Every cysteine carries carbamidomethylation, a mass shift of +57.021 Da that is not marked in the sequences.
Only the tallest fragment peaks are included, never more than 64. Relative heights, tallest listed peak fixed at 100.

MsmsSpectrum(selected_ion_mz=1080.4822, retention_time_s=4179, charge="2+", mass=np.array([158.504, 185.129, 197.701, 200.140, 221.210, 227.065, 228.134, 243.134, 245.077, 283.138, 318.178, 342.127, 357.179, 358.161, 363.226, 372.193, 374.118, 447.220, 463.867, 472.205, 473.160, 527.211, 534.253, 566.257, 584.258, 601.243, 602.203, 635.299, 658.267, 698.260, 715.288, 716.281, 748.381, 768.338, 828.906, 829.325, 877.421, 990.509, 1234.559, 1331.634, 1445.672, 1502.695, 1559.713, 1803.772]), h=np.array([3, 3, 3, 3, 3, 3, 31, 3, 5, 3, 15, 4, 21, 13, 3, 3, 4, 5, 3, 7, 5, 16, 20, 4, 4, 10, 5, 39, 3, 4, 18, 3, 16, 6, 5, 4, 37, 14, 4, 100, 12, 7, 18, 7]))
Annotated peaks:
- y3, 318.178
- y4, 447.220
- y5, 534.253
- y6, 635.299
- y7, 748.381
- y8, 877.421
- y9, 990.509
- y11, 1234.559
- y12, 1331.634
- y13, 1445.672
- y14, 1502.695
- y15, 1559.713
- y17, 1803.772
- b2, 228.134
- b3, 357.179
- b4, 472.205
- b5, 601.243
- b6, 658.267
- b7, 715.288
- b8, 829.325
- a2, 200.140
- ED-H2O internal, 227.065
- IE internal, 243.134
- ED internal, 245.077
- PDE internal, 342.127
- IED internal, 358.161
- EDE internal, 374.118
- PDEIE internal, 584.258
Proposed peptides: {"(+43.01)-AIEDEGGNPDEIEITSEGNK": "confident"}
Modified residues: carbamylation on the N-terminus | Calculated mass: 2158.9502 Da | Share of listed intensity explained: 86% | From protein: Scaffold attachment factor B1 (SAFB, Q15424) | Precursor neutral mass: 2158.950 Da | Order taken from the database: A1-I2, D10-E11, G18-K20

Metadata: Sample source (organism): Homo sapiens. Enzymatic digestion was performed using trypsin. Fragment ions were generated by HCD.